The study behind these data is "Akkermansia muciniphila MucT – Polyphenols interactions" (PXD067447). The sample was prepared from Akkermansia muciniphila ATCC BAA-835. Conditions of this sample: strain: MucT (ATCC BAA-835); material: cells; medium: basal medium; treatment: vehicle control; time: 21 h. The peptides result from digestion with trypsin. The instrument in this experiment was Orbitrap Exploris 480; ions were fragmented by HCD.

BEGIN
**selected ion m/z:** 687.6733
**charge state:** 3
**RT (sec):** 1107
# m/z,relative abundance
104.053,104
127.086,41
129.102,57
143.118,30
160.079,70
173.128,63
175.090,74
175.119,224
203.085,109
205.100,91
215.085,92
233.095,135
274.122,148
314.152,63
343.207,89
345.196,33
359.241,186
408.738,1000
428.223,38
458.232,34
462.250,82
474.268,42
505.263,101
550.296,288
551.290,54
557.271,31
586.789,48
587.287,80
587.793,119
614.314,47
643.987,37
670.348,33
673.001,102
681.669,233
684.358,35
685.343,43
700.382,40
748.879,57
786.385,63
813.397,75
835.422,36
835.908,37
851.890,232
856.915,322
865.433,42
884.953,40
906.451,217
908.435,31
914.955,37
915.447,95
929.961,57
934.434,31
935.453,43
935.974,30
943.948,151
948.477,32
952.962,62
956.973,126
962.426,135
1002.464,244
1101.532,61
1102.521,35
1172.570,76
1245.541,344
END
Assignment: MTVSEEREPADVSRDLAR
Estimated confidence: 90%
Runners-up: none in contention
Mods: none; Molecular formula: C83H141N27O32S; Bonds covered: 8 of 17; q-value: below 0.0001; From protein: Adenylate kinase (adk, B2UQN1); Neutral mass: 2059.998 Da
Peak annotations: y(1) (175.119); y(3) (359.241); y(4) (474.268); y(7)²⁺ (408.738); y(10)²⁺ (550.296); y(15)²⁺ (865.433); y(16)²⁺ (914.955); b(2) (233.095); b(8) (962.426); b(11) (1245.541); b(15)²⁺ (851.890); b(16)²⁺ (908.435); b(17)²⁺ (943.948); y(12)-NH3²⁺ (684.358); y(13)-NH3²⁺ (748.879); y(14)-NH3²⁺ (813.397); y(15)-NH3²⁺ (856.915); y(16)-NH3²⁺ (906.451); y(17)-NH3²⁺ (956.973); b(2)-H2O (215.085); b(3)-H2O (314.152); a(2) (205.100); a(8) (934.434); p-H2O³⁺ (681.669); int. VSR (343.207); immonium M (104.053)
Likely co-fragmented peptide: AMAVSETAWGSHK (2+, m/z 687.83): b(2) (203.085); b(3) (274.122); y(4) (428.223); y(6) (685.343); y(7) (786.385); y(9) (1002.464); y(10) (1101.532); y(11) (1172.570)